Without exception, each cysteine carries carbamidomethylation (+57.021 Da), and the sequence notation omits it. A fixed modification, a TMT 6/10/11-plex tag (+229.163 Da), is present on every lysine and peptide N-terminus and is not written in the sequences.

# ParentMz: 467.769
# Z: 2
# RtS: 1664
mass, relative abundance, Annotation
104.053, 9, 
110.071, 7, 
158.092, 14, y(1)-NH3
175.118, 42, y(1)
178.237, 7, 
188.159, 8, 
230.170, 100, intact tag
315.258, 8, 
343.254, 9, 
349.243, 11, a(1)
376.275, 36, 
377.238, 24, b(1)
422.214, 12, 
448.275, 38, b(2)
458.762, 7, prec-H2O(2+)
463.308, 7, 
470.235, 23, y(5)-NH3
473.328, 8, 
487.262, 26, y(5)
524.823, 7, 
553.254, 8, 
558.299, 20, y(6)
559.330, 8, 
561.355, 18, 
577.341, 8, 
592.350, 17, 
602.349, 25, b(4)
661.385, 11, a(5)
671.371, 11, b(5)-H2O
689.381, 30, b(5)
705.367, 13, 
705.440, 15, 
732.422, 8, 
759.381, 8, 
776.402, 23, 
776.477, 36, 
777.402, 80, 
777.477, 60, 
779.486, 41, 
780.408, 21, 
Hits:
#1 FAPGSAR [98%]
Modifications: only the fixed ones; Theoretical neutral mass: 933.5235 Da; Matched intensity: 44%; Cleavages seen: 5 of 6; Protein: Cytochrome P450 family 4 subfamily A member 11 (CYP4A11, A0ABI7ZPL5); Position in protein: 436-442; Taxon: Felis catus; Measured neutral mass: 933.523 Da

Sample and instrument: The sample material stems from Felis catus. Sample details: material: kidney cortex. Proteins were proteolysed with trypsin. Instrument = Orbitrap Fusion Lumos.